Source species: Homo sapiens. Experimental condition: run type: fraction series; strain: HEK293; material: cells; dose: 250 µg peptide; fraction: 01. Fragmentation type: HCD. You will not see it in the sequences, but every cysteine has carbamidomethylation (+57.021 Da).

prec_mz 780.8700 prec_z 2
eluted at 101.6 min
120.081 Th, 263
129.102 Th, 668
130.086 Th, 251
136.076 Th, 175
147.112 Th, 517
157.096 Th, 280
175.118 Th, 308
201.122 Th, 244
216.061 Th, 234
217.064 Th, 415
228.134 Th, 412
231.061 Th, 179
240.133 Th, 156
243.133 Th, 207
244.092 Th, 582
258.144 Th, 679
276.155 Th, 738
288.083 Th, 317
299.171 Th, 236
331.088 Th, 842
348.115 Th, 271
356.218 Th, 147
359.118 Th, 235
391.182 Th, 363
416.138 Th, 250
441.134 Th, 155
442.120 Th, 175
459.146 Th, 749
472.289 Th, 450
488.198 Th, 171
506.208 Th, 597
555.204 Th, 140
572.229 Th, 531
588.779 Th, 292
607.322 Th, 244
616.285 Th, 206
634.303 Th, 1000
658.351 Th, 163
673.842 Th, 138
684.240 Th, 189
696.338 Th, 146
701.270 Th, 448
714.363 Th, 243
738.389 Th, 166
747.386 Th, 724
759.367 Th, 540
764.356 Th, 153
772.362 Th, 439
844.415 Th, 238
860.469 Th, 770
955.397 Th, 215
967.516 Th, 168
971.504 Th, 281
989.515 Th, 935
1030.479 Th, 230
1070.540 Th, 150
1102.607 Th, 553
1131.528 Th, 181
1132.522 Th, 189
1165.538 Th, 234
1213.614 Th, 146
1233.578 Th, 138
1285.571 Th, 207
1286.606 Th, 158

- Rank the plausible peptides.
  {"[Carbamyl]-GDDQLELIKDDEK": "confident"}

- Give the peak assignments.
  y1 147.11
y2 276.16
y3 391.18
y4 506.21
y5 634.30
y6 747.39
y7 860.47
y8 989.52
b2 216.06
b3 331.09
b4 459.15
b5 572.23
b6 701.27
y1-H2O 129.10
y1-NH3 130.09
y2-H2O 258.14
y4-H2O 488.20
y8-H2O 971.50
y10-NH3++ 607.32
b4-H2O 441.13
b4-NH3 442.12
b5-NH3 555.20
b6-NH3 684.24
p-NH3++ 772.36
internal DD 231.06
internal LE 243.13
internal DQ 244.09
internal LEL 356.22
internal DDQ 359.12

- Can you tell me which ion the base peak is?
  The peak at m/z 634.303 is the ion y5, which here means the last 5 residues (KDDEK), charge 1+.

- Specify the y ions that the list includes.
  y1, y2, y3, y4, y5, y6, y7 and y8.

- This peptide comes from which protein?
  Heterogeneous nuclear ribonucleoprotein C-like 1 (HNRNPCL1, O60812), residues 263 to 275; it is shared, with other genes numbering 1.

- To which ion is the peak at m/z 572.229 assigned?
  m/z 572.229: b5, the first 5 residues (GDDQL), charge 1+.